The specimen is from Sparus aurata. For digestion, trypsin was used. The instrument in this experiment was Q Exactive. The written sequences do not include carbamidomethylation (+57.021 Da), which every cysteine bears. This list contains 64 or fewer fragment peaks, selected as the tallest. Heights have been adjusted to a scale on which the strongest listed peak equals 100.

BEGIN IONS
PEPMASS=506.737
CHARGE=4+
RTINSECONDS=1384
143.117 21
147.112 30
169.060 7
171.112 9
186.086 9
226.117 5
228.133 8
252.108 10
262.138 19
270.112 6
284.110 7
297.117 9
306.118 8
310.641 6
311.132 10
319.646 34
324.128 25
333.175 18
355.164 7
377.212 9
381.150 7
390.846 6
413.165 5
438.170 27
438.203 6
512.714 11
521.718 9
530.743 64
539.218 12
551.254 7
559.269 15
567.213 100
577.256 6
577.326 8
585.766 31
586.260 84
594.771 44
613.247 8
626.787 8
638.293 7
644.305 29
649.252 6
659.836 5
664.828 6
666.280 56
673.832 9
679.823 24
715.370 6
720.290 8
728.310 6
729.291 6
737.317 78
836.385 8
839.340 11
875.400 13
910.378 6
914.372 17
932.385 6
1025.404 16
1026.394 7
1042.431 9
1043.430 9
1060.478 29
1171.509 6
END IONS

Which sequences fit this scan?
DAHNEVAVQGQCRPEADK, 99%

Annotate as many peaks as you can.
b5 567.213; y10-NH3²⁺ 586.260; b7 737.317; y9²⁺ 530.743; b6 666.280; y10²⁺ 594.771; y10-H2O²⁺ 585.766; y1 147.112; y11²⁺ 644.305; y9 1060.478; b4 438.170; b3 324.128; y12²⁺ 679.823; int. VA-CO 143.117; y2 262.138; y3 333.175; y5 559.269; y7 875.400; a5 539.218; int. HN 252.108; int. VA 171.112; int. QG 186.086; int. VQ 228.133; b8 836.385; b7-NH3 720.290; b3-H2O 306.118; b2-H2O 169.060; int. HNE 381.150; b5²⁺ 284.110; y7²⁺ 438.203; y6 715.370; y10-NH3 1171.509; b6-NH3 649.252; int. PEAD 413.165

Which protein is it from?
Ubiquitin carboxyl-terminal hydrolase (UCHL1, A0A671YXK2), residues 138 to 155.

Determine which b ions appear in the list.
b3, b4, b5, b6, b7 and b8.

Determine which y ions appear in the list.
y1, y2, y3, y5, y6, y7, y9, y10, y11 and y12.

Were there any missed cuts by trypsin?
Zero missed sites.